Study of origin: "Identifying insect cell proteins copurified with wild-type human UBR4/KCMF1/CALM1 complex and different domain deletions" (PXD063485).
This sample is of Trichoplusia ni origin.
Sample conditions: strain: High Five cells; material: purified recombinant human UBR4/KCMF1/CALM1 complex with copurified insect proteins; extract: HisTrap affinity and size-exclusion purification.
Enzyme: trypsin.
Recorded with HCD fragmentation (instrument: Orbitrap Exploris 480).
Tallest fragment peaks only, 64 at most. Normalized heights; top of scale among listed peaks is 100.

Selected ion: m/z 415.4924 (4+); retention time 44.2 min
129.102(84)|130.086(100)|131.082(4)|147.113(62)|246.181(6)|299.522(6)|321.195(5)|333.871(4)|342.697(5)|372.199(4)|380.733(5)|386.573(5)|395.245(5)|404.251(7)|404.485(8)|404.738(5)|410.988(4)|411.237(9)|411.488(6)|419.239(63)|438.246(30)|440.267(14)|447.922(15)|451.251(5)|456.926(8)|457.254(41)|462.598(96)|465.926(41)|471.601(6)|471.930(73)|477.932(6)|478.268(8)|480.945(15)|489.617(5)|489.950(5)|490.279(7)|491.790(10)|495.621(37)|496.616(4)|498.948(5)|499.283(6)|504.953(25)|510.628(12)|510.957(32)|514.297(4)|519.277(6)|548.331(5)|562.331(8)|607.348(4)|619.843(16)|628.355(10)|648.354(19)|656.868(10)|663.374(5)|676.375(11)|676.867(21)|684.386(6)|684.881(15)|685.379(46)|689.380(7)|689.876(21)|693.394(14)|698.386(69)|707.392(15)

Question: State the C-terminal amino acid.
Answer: The residue is lysine (K).

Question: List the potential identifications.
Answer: TRNLRVRMLDGTVK
Est. probability: 0.99

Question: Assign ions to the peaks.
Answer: y1-H2O 129.102; y1-NH3 130.086; y1 147.113; y2 246.181; b7³⁺ 299.522; b5²⁺ 321.195; b3 372.199; y4 404.251; p-H2O⁴⁺ 410.988; p-NH3⁴⁺ 411.237; p-NH3⁴⁺ 13C 411.488; b10³⁺ 419.239; b11³⁺ 438.246; b7-NH3²⁺ 440.267; y8-H2O²⁺ 451.251; b12³⁺ 471.930; b13³⁺ 504.953; b8²⁺ 514.297; y5 519.277; b9-NH3²⁺ 562.331; b10-NH3²⁺ 619.843; b10²⁺ 628.355; b11-NH3²⁺ 648.354; b11²⁺ 656.868; b12-H2O²⁺ 698.386; b12²⁺ 707.392